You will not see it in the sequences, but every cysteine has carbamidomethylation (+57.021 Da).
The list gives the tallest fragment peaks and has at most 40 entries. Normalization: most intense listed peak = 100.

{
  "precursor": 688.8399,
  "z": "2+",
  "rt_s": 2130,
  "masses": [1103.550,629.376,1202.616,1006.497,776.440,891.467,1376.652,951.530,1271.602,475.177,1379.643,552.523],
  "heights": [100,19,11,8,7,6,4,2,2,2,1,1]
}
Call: SSVPDDFPIMLR
Reliability: 99%
Next best: none close
Modifications: none
Molecular formula: C61H97N15O19S
Calculated mass: 1375.6806 Da
Precursor mass error: -11.1 ppm
Intensity explained: 93%
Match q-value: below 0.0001
Protein: NADH:flavin oxidoreductase/NADH oxidase N-terminal domain-containing protein (PDIGIT_LOCUS5106, A0A9W4XHQ8)
Residues: 273-284
Protein's organism: Periconia digitata
Interpreted peaks:
629.376	y5
776.440	y6
891.467	y7
1006.497	y8
1103.550	y9
1202.616	y10
475.177	internal-PDDF

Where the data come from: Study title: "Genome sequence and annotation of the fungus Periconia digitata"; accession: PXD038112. The specimen is from Periconia digitata. The digestion used trypsin. Spectrometer: timsTOF Pro.